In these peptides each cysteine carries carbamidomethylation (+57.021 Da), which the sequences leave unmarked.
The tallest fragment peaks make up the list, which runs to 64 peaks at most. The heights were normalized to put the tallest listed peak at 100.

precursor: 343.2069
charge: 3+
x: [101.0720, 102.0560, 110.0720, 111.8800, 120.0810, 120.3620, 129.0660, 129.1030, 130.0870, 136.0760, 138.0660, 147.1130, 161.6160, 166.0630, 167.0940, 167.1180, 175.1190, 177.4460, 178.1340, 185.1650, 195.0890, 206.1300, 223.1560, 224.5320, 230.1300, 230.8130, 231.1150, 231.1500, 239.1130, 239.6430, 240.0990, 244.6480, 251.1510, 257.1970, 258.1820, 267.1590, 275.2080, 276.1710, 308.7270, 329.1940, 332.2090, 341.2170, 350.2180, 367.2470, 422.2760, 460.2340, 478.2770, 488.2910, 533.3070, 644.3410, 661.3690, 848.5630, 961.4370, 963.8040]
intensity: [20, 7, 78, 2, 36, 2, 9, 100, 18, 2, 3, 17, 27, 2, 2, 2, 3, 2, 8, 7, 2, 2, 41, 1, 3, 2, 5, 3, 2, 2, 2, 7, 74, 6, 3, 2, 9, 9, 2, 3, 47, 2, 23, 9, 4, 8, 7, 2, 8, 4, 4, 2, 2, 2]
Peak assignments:
ion	m/z
y1 +K	147.11
y2 +K	275.21
y3 +F	422.28
b2 +HL	251.15
b3 +V	350.22
b4 +Q	478.28
b4 2+	239.64
y1-H2O	129.10
y1-NH3	130.09
y2-H2O	257.20
y2-NH3	258.18
y4-NH3	533.31
y4-NH3 2+	267.16
y5-NH3	661.37
b3-H2O	332.21
a2	223.16
int. FK	276.17
int. LVQ	341.22
imm(Q)	101.07
imm(H)	110.07
imm(F)	120.08
Potential peptides:
1. HLVQQFKK: 99%
Modifications: none; Monoisotopic mass: 1026.5974 Da; Precursor mass error: +1.4 ppm; Explained intensity: 79%; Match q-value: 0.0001; Source protein: Iron-sulfur cluster biogenesis chaperone, mitochondrial (hsp70-5, Q7RVX2)

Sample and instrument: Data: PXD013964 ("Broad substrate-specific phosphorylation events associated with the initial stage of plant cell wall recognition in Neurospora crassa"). The sample was prepared from Neurospora crassa. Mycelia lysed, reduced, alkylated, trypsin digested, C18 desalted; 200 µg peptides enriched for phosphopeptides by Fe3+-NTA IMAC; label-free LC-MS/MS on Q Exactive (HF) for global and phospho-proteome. Sample conditions: strain: FGSC 2489; genotype: wild type; medium: Vogel's salts, pre-grown on 2% sucrose; treatment: D-xylose; dose: 2 mM; time: 2 minute. Digestion: trypsin.